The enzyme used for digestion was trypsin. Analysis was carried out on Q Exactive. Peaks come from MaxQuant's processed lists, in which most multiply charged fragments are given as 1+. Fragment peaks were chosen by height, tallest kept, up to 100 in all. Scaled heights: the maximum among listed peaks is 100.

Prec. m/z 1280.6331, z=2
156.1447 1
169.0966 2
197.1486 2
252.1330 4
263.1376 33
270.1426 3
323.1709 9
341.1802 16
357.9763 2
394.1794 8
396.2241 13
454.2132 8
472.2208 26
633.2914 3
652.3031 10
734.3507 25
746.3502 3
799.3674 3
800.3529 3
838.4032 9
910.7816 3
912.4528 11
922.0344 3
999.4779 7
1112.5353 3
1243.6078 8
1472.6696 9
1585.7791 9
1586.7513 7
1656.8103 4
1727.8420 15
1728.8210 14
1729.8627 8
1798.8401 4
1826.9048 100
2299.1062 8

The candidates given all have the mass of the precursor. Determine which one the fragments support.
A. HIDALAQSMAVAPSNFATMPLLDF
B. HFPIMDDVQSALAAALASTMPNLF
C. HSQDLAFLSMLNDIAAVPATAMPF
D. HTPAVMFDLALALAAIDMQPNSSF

C, peptide HSQDLAFLSMLNDIAAVPATAMPF. The matched b and y ions number 0 for A, 0 for B, 13 for C and 0 for D.

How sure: 0.99
Peak annotations: 169.0966 -> int PA; 252.1330 -> int PAT-H2O; 263.1376 -> y2; 270.1426 -> int PAT; 341.1802 -> int PATA; 394.1794 -> y3; 472.2208 -> int PATAM; 652.3031 -> b6; 734.3507 -> y7; 799.3674 -> b7; 912.4528 -> b8; 999.4779 -> b9; 1243.6078 -> b11; 1472.6696 -> b13; 1585.7791 -> b14; 1656.8103 -> b15; 1727.8420 -> b16; 1826.9048 -> b17